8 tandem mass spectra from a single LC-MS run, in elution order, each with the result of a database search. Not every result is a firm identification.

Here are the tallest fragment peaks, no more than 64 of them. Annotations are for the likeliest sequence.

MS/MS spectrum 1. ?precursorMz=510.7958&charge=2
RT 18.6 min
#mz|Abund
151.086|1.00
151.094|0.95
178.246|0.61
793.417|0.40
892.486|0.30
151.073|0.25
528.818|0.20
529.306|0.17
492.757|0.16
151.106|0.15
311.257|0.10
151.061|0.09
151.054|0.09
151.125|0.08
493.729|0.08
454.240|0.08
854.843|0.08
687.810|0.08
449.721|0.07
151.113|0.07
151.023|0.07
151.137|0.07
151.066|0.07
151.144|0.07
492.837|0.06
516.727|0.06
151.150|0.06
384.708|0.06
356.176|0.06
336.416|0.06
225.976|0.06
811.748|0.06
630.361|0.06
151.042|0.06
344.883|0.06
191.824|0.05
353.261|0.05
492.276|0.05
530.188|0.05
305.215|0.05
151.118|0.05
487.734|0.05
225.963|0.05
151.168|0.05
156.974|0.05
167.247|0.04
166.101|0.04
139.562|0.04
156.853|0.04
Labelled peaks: 529.31 y5, 630.36 y6, 793.42 y7, 892.49 y8, 492.28 b4
Candidate peptides:
1) KVYTPVASR (90%)
Error: +0.7 ppm
Bond coverage: 4 of 8
Stretches of unproven order: P5-R9

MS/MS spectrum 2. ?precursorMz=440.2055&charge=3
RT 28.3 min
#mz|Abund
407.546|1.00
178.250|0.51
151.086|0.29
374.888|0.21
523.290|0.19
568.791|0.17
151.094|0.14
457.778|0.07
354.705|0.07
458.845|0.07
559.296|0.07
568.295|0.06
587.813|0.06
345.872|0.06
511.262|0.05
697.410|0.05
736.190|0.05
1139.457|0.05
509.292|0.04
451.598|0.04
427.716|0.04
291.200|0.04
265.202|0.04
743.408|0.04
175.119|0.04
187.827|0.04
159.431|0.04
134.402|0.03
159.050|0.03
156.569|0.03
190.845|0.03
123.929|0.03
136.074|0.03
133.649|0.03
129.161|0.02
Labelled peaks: no assignments
Candidate peptides: unknown

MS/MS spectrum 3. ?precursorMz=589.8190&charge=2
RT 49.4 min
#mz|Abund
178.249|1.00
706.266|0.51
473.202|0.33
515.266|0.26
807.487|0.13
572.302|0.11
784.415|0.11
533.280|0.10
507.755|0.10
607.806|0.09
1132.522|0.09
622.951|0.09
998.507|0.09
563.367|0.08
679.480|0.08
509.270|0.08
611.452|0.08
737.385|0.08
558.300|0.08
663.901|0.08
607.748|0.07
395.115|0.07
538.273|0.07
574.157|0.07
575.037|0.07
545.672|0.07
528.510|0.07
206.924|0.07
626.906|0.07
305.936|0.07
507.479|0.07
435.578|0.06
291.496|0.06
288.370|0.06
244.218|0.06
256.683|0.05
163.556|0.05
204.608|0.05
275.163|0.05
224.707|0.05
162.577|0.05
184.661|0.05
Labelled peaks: no assignments
Candidate peptides: unidentified

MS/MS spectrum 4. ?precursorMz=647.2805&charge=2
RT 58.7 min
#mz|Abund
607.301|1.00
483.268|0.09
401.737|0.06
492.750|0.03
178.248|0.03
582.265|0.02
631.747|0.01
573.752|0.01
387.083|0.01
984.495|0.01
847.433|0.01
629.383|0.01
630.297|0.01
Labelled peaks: no assignments
Candidate peptides: unassigned

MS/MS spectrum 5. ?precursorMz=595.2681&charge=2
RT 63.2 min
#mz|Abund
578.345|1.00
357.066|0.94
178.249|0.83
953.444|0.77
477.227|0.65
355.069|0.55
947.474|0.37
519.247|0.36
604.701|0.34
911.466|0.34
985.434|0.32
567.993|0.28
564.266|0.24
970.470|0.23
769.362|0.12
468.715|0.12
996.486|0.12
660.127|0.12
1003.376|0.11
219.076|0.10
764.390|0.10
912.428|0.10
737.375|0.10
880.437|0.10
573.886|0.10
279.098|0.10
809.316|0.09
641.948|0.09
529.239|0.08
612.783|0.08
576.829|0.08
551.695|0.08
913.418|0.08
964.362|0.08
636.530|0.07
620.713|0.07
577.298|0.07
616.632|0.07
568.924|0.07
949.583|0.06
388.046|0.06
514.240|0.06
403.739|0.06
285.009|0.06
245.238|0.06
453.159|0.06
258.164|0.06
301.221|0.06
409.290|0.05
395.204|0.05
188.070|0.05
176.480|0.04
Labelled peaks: no assignments
Candidate peptides: no reliable match

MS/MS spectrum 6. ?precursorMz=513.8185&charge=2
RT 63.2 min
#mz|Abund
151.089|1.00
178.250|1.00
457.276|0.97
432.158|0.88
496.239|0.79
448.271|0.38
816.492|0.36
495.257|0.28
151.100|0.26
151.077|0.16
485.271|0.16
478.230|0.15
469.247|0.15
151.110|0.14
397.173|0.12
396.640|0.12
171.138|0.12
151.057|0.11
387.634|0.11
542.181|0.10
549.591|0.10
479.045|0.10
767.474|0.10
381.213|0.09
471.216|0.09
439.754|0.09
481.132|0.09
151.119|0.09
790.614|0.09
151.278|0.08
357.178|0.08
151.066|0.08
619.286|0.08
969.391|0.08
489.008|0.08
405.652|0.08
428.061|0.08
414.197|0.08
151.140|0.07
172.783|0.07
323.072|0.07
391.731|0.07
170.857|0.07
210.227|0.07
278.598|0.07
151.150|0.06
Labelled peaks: no assignments
Candidate peptides: no confident match

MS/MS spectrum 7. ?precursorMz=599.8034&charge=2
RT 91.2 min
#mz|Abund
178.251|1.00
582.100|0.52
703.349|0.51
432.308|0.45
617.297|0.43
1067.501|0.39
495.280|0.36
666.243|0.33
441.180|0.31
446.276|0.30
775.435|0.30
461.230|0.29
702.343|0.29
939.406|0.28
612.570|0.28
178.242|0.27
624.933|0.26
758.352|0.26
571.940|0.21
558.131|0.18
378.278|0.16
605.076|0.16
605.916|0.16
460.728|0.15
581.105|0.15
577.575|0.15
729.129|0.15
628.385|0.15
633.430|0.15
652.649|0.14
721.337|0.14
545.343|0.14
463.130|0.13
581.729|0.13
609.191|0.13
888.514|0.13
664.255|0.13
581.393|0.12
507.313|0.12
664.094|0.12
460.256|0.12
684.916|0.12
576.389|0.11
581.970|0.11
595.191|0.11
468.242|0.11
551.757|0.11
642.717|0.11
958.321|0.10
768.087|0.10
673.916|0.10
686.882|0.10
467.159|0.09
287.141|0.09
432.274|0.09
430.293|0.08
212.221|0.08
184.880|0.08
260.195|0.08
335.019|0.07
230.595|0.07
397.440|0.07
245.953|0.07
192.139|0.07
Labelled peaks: no assignments
Candidate peptides: not identified

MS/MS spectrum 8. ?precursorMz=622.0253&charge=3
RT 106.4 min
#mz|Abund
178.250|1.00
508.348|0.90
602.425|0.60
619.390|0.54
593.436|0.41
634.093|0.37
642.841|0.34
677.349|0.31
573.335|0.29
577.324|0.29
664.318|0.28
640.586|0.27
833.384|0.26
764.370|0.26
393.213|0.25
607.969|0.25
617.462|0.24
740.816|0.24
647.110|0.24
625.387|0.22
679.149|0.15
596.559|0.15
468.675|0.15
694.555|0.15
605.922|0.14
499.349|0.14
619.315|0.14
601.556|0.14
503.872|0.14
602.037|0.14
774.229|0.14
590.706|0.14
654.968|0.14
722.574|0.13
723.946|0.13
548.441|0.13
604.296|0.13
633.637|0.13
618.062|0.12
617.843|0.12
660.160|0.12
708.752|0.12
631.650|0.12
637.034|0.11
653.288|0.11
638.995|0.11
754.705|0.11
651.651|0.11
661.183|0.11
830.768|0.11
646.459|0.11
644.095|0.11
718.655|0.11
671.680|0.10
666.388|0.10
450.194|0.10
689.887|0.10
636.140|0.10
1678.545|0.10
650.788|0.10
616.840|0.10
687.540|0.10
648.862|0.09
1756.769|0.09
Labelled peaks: no assignments
Candidate peptides: no reliable match

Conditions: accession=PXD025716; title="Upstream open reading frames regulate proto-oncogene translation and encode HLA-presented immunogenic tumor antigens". This one is from Homo sapiens. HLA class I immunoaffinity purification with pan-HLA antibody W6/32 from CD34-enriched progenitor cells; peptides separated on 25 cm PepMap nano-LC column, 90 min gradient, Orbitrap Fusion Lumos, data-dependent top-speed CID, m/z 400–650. Conditions of this sample: material: CD34-enriched hematopoietic progenitor cells from mobilized blood; clinical group: benign (no hematological malignancy); extract: HLA class I peptides (W6/32 immunoaffinity); method: nano-LC-MS/MS, Orbitrap Fusion Lumos, CID, positive. Protease treatment was omitted before the peptides were measured. Tandem mass spectra were obtained by CID.